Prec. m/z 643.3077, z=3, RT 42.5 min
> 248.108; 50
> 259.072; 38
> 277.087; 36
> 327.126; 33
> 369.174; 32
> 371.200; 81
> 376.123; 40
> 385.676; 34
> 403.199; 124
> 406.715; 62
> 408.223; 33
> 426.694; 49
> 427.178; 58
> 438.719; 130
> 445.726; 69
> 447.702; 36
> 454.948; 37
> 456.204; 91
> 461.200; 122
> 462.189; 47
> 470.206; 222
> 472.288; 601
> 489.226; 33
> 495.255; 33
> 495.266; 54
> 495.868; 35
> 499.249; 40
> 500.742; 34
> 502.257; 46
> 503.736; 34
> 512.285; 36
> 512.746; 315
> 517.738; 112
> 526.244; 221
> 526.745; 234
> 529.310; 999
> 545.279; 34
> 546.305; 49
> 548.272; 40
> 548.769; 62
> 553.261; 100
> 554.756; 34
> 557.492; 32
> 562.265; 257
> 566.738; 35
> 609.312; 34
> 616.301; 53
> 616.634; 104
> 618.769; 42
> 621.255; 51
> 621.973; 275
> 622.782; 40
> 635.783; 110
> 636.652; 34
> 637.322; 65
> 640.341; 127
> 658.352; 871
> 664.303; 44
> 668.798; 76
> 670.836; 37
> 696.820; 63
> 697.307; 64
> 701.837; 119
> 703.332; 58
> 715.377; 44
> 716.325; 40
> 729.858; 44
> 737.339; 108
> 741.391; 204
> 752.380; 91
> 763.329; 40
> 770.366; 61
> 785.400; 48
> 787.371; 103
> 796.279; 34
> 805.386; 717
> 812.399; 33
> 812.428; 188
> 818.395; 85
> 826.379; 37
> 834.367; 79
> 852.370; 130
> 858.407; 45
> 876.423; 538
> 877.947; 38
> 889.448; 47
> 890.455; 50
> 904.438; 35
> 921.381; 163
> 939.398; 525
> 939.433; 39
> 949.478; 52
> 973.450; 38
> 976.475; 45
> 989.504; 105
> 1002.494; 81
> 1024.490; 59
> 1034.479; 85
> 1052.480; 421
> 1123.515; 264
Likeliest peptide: C[+71.0371]TLHPNDSLAM[+15.9949]EGPLSR
ID confidence: 0.99
Modifications: propionamide on C1 and oxidation on M11
Monoisotopic mass: 1926.8928 Da
Mass error: +4.4 ppm
Intensity explained: 74%
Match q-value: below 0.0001
Organism: Homo sapiens
Observed mass: 1926.901 Da
Marked peaks: 472.288: y4; 529.310: y5; 658.352: y6; 805.386: y7; 403.199: y7++; 876.423: y8; 438.719: y8++; 989.504: y9; 495.255: y9++; 701.837: y13++; 770.366: y14++; 526.244: b4; 737.339: b6; 369.174: b6++; 852.370: b7; 939.398: b8; 470.206: b8++; 1052.480: b9; 526.745: b9++; 1123.515: b10; 562.265: b10++; 635.783: b11++; 512.285: y5-NH3; 640.341: y6-H2O; 741.391: y7-CH4SO; 787.371: y7-H2O; 371.200: y7-CH4SO++; 812.428: y8-CH4SO; 858.407: y8-H2O; 406.715: y8-CH4SO++; 818.395: y15-NH3++; 834.367: b7-H2O; 921.381: b8-H2O; 461.200: b8-H2O++; 1034.479: b9-H2O; 517.738: b9-H2O++; 553.261: b10-H2O++; 248.108: a2; 1024.490: a9; 621.973: prec-CH4SO+++; 277.087: internal M[+15.9949]E

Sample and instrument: Biological source: Homo sapiens. Sample conditions: material: cerebral cortex; clinical group: chronic traumatic encephalopathy; extract: sarkosyl-insoluble fraction. Peptides were generated by digestion with trypsin. Tandem mass spectra were obtained on timsTOF Pro.